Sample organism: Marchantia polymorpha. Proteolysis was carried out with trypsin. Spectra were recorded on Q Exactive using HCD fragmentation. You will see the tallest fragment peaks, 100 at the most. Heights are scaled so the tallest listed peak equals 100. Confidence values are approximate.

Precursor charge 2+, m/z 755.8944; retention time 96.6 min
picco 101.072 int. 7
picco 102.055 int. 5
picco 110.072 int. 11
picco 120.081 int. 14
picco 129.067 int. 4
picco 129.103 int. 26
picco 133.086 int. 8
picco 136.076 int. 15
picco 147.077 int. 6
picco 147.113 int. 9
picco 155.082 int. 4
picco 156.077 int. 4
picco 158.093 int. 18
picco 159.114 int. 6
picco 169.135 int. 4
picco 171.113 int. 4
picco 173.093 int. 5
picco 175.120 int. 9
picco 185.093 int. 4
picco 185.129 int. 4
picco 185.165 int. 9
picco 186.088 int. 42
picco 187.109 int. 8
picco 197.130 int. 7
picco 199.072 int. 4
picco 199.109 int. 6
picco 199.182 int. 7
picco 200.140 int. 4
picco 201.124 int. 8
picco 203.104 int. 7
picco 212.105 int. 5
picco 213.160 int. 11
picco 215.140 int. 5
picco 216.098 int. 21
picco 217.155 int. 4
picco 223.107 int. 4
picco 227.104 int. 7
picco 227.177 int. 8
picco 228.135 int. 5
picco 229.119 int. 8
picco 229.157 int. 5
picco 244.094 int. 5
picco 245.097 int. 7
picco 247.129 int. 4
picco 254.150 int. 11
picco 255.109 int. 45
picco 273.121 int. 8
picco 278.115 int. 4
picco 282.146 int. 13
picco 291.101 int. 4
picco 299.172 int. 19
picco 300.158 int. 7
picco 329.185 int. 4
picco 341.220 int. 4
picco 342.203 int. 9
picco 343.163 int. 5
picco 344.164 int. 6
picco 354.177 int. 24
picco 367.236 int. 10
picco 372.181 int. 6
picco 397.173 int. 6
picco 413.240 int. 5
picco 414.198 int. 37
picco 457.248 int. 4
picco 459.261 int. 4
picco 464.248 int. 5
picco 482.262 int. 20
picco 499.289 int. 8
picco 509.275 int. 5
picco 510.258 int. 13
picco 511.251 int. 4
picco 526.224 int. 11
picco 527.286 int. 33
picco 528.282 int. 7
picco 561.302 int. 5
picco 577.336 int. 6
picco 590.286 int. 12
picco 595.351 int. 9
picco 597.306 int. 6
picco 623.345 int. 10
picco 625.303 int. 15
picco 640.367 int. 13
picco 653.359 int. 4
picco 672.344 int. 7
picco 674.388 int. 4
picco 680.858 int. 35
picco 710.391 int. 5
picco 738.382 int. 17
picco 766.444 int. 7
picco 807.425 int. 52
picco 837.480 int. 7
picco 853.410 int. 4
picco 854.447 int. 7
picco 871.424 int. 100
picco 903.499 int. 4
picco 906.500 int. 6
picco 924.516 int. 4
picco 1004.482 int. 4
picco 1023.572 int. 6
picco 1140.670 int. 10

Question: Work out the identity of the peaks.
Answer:
247.129	y2 +LD
590.286	y5 +PM(+15.99)V
871.424	y8 +PPS
186.088	b2 +NA
299.172	b3 +L
414.198	b4 +D
527.286	b5 +L
640.367	b6 +L
229.119	y2-H2O
807.425	y8-CH4SO
853.410	y8-H2O
282.146	b3-NH3
397.173	b4-NH3
509.275	b5-H2O
510.258	b5-NH3
623.345	b6-NH3
903.499	b9-H2O
158.093	a2
499.289	a5
300.158	int ALD
342.203	int LDL
344.164	int PM(+15.99)V
413.240	int ALDL
457.248	int PM(+15.99)VL
625.303	int PPSPM(+15.99)V

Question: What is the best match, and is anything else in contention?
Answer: NALDLLPPSPM(+15.99)VLD (confident)

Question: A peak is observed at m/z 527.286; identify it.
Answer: The peak at m/z 527.286 is assigned to b5, which represents the first 5 residues (NALDL), charge 1+.

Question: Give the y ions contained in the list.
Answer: y2, y5 and y8.

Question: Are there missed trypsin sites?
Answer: There are none.